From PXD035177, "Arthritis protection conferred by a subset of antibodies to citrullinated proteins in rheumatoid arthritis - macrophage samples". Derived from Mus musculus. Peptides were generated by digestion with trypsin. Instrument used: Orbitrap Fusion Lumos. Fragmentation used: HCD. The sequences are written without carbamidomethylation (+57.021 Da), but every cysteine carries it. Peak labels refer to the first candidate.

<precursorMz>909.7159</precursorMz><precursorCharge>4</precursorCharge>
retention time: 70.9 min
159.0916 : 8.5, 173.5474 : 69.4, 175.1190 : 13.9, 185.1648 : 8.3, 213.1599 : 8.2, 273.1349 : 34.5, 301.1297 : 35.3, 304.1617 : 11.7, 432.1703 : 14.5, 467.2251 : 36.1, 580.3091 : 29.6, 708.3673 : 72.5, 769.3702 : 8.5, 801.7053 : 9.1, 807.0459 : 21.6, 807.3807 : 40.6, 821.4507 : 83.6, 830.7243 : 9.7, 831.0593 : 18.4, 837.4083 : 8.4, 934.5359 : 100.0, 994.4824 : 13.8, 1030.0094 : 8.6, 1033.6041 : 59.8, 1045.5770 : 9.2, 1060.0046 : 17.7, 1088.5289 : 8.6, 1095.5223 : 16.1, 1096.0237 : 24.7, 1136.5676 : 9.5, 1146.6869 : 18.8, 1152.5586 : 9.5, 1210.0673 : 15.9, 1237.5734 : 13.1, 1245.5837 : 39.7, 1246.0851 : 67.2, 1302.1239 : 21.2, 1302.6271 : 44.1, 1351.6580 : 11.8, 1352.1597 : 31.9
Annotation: {"y1": 175.1190, "y2": 304.1617, "y3": 467.2251, "y4": 580.3091, "y5": 708.3673, "y6": 821.4507, "y7": 934.5359, "y8": 1033.6041, "y9": 1146.6869, "b2": 301.1297, "b3": 432.1703, "b19++": 1088.5289, "b20++": 1152.5586, "b21++": 1210.0673, "b21+++": 807.0459, "b22++": 1245.5837, "b22+++": 830.7243, "b23++": 1302.1239, "b24++": 1351.6580, "a2": 273.1349, "int(LV-CO)": 185.1648, "int(LV)": 213.1599, "Imm-W": 159.0916, "b21+++ M+1": 807.3807, "b22+++ M+1": 831.0593, "b22++ M+1": 1246.0851, "b23++ M+1": 1302.6271, "b24++ M+1": 1352.1597}
Candidates:
- NWMNSLGVNPHVNHLYADLQDALVILQLYER (0.90)
Precursor mass error: -0.3 ppm | Intensity explained: 81% | Protein match: Plastin-3 (Pls3, Q99K51) | Protein positions: 405-435 | Precursor neutral mass: 3634.834 Da